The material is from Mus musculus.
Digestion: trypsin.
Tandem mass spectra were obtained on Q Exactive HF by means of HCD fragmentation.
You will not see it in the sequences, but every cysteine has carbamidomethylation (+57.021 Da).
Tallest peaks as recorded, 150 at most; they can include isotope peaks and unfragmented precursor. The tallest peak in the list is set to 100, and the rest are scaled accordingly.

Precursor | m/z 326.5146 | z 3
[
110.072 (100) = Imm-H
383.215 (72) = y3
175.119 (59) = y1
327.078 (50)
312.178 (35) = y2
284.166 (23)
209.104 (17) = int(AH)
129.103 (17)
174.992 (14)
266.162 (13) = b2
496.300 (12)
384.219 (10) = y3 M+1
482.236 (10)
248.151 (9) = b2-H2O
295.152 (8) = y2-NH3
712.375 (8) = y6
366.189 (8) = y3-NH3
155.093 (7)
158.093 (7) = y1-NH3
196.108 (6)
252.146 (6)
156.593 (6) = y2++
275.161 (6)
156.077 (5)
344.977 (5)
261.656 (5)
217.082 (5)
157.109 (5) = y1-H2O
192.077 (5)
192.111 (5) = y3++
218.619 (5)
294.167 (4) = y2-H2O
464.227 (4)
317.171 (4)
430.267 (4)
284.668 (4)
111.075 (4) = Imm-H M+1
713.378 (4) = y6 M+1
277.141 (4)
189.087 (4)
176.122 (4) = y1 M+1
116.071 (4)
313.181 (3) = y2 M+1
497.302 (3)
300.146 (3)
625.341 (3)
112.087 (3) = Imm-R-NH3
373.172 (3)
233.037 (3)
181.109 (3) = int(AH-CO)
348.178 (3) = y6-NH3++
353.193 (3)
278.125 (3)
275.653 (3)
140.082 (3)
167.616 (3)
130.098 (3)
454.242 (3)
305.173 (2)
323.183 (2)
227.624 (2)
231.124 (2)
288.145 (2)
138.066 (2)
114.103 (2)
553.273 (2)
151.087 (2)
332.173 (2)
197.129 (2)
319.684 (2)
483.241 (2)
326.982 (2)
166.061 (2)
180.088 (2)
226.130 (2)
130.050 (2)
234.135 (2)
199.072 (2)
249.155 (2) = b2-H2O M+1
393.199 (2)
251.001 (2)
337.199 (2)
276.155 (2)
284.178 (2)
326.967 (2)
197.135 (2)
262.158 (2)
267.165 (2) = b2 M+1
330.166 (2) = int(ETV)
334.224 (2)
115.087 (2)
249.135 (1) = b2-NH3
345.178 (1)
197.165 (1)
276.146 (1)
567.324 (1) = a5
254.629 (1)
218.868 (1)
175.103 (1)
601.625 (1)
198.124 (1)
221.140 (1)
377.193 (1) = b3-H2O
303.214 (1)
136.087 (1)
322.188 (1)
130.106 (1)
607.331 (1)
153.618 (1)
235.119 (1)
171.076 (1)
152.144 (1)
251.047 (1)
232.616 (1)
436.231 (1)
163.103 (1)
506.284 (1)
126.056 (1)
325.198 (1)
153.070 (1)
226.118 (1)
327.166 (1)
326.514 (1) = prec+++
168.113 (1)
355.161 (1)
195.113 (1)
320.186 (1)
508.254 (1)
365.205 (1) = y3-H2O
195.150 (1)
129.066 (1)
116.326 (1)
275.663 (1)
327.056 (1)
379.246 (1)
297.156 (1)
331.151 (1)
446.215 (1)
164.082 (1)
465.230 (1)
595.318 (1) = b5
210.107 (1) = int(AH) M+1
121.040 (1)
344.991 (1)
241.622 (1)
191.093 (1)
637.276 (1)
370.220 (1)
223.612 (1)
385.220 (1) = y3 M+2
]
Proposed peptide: HKETVAHR
Match probability: 30%
Other contenders: HEKTVAHR, probability 10%
Neutral mass: 976.522 Da